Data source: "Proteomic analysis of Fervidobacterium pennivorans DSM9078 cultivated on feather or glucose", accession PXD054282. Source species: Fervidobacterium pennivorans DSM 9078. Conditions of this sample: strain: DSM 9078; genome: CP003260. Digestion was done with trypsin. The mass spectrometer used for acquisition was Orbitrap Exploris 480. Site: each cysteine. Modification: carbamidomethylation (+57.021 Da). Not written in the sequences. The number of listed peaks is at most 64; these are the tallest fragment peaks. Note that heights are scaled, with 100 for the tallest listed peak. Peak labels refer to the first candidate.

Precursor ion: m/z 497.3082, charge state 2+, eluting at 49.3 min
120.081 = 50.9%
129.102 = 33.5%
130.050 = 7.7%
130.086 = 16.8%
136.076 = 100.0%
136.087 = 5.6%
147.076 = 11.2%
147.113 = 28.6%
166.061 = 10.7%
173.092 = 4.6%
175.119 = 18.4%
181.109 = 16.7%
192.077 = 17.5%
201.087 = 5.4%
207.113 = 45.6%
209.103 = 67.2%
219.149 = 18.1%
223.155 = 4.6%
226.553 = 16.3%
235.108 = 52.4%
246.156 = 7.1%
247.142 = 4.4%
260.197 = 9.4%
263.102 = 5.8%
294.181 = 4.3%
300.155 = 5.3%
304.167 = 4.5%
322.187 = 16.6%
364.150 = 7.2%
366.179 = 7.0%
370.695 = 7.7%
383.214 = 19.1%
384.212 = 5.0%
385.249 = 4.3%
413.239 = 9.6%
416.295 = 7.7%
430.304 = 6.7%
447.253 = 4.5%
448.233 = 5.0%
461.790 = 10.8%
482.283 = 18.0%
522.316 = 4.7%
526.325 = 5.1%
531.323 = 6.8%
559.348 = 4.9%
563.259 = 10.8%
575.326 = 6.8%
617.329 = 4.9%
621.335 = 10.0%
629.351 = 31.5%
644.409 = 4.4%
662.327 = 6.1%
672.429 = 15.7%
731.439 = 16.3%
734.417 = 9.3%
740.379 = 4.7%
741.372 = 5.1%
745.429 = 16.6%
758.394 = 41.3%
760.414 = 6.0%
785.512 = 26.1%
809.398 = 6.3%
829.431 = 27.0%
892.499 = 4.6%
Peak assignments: 147.113 -> y1 +K | 260.197 -> y2 +I | 430.304 -> y4 +GL | 559.348 -> y5 +E | 672.429 -> y6 +L | 785.512 -> y7 +I | 461.790 -> y8++ +H | 209.103 -> b2 +AH | 322.187 -> b3 +I | 621.335 -> b6 +LEG | 734.417 -> b7 +L | 129.102 -> y1-H2O | 130.086 -> y1-NH3 | 181.109 -> a2 | 300.155 -> internal LEG | 413.239 -> internal ILEG
Hits:
1. AHILEGLIK (almost certain, 99%)
Calculated mass: 992.6019 Da; Precursor mass error: -0.0 ppm; Taxon: Fervidobacterium pennivorans